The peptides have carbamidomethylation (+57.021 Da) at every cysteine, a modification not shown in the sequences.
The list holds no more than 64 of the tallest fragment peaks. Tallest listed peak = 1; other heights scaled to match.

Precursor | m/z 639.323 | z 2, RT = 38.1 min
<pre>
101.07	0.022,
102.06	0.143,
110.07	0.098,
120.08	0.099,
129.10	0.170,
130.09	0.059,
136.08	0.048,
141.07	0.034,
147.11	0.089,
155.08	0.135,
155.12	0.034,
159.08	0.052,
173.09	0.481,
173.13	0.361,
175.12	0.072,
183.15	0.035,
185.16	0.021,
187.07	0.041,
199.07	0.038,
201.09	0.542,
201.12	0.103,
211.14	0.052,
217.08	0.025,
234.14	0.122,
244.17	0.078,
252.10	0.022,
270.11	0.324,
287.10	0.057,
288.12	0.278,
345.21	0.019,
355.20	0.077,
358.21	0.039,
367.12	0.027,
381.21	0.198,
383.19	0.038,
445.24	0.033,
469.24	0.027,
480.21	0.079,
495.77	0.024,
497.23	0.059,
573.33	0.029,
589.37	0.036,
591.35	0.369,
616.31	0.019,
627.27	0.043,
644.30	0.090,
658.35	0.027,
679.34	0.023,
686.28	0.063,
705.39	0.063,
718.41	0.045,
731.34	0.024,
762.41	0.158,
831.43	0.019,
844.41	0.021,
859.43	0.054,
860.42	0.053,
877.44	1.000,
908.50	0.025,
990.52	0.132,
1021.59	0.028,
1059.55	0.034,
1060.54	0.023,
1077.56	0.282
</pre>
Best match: AESLN(deam)GNPLFSK
Certainty: 99%
Matched intensity: 79% | Protein's organism: Homo sapiens | Order not fixed by the main ion series: A1-E2, P8-L9
Peak annotations:
| m/z | ion |
|---|---|
| 147.11 | y_1 |
| 234.14 | y_2 |
| 381.21 | y_3 |
| 591.35 | y_5 |
| 705.39 | y_6 |
| 762.41 | y_7 |
| 877.44 | y_8 |
| 990.52 | y_9 |
| 495.77 | y_9++ |
| 1077.56 | y_10 |
| 201.09 | b_2 |
| 288.12 | b_3 |
| 129.10 | y_1-H2O |
| 130.09 | y_1-NH3 |
| 573.33 | y_5-H2O |
| 859.43 | y_8-H2O |
| 860.42 | y_8-NH3 |
| 1059.55 | y_10-H2O |
| 270.11 | b_3-H2O |
| 383.19 | b_4-H2O |
| 173.09 | a_2 |
| 173.13 | int SL-CO |
| 183.15 | int PL-CO |
| 199.07 | int ES-H2O |
| 201.12 | int SL |
| 211.14 | int PL |
| 217.08 | int ES |
| 287.10 | int N(deam)GN |
| 358.21 | int PLF |
| 445.24 | int PLFS |
| 102.06 | Imm-E |
| 120.08 | Imm-F |

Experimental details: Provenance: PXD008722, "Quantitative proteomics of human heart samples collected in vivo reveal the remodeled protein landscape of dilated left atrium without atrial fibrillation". The sample was prepared from Homo sapiens. Experimental condition: material: right atrium biopsy; clinical group: mitral valve regurgitation; fraction: 3. Enzymatic digestion was performed using trypsin. Mass spectrometer: Q Exactive. Fragmentation method: HCD.